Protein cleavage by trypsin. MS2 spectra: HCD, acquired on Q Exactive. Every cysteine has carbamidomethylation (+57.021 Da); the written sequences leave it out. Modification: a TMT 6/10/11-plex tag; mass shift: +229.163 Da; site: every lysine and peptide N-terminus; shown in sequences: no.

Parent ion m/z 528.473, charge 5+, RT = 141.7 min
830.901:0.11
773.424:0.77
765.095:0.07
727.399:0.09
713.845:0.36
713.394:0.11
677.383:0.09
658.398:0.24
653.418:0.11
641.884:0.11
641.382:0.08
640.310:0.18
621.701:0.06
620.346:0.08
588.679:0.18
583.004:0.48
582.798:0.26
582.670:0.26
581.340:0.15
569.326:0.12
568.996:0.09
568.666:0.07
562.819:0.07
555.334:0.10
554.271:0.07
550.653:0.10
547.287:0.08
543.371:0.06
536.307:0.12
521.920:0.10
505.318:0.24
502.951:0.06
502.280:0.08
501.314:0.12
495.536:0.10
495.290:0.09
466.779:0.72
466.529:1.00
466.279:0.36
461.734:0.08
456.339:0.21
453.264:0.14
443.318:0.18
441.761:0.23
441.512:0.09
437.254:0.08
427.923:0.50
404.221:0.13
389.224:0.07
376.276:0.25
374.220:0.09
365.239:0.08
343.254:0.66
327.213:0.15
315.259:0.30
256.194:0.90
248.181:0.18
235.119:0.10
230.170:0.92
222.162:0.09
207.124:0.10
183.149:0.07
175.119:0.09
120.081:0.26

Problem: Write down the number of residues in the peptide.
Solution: Length: 17 residues.

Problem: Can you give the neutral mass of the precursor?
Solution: 2637.329 Da, i.e. (m/z − 1.00728) × 5.

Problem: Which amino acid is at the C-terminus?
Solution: K = lysine.

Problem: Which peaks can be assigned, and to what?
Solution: y1 = 376.276, y2 = 536.307, y4^2 = 404.221, y5^2 = 461.734, y7^2 = 582.798, y8^2 = 640.310, y9^2 = 713.845, y10^3 = 521.920, y11^2 = 830.901, y11^3 = 554.271, b1 = 343.254, b4-CH4SO = 653.418, a1 = 315.259, F immonium = 120.081, cleaved tag = 230.170

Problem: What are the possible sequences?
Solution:
1) IM(+15.99)INFNPHFDLEDRDCK, probability 0.85

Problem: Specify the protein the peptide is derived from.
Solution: Neuropilin-1 (NRP1, O14786), residues 67 to 83.

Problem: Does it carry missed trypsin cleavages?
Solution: The count is 1, after R14.

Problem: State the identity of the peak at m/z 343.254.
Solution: What appears at m/z 343.254 is b1, namely the first residue (I), charge 1+.